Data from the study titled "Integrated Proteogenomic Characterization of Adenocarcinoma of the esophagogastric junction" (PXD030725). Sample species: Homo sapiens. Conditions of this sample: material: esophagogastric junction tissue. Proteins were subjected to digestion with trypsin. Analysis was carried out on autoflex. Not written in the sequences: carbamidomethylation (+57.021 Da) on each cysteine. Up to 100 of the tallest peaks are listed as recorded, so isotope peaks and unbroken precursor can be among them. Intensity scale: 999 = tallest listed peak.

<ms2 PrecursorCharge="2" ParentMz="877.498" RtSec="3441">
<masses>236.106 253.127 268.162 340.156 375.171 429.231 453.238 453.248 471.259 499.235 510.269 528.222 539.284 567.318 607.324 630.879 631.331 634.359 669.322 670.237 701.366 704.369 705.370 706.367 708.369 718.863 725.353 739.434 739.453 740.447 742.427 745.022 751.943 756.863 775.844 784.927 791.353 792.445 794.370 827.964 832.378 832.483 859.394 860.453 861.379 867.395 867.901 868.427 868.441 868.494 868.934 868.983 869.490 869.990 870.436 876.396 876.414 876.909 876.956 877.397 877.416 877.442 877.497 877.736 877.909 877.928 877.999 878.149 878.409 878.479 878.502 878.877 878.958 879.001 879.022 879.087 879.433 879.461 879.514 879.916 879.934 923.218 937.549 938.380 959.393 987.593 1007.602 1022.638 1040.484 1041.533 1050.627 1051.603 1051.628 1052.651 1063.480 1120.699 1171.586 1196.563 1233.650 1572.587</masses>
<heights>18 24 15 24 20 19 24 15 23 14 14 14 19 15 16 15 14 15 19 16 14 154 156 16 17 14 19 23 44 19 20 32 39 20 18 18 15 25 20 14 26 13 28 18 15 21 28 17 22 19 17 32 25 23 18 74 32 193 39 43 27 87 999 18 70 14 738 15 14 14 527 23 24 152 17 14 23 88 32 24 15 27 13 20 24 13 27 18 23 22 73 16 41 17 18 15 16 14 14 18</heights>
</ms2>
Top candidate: VALEGLRPTIPPGISPH (confident)
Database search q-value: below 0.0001
Protein match: Scaffold protein ILK (ILK, Q13418)
Protein positions: 404-420
Species: Homo sapiens
Cleavage: one end was not made by the enzyme
Stretches of unproven order: L3-R7, P8-T9, P16-H17
Annotated peaks: y2+ 253.127; PGI internal 268.162; y3+ 340.156; y4+ 453.248; y5+ 510.269; y6+ 607.324; y12-NH3++ 634.359; y7+ 704.369; b7+ 739.453; b15-H2O++ 742.427; y15++ 792.445; y16++ 827.964; precursor-H2O++ 868.494; precursor-NH3++ 868.983; precursor-NH3++ isotope 869.490; precursor-NH3++ 2nd isotope 869.990; precursor++ 877.497; b9+ 937.549; a10+ 1022.638; b10+ 1050.627; b10+ isotope 1051.628